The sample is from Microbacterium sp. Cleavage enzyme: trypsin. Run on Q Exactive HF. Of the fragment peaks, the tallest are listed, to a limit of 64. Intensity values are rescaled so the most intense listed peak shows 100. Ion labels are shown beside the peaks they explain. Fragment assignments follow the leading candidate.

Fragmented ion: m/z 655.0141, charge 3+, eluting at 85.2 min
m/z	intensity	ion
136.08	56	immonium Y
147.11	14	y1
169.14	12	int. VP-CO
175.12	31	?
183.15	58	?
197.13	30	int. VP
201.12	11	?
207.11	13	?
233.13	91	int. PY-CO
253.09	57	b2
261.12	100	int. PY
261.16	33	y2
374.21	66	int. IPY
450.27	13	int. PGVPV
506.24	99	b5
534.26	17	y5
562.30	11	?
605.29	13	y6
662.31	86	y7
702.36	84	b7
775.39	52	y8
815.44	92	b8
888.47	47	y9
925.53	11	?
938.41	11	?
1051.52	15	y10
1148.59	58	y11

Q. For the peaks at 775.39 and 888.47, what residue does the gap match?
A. They sit 113.08 apart, and that matches leucine or isoleucine (L/I) (residue mass 113.08).

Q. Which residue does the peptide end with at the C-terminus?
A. K, lysine.

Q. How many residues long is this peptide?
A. Its length is 19 residues.

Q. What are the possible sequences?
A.
1) HDPGVPVIPYLLGAGTDNK [0.99]

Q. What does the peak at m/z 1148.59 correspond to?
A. The identity of the m/z 1148.59 peak is y11: the last 11 residues (PYLLGAGTDNK), charge 1+.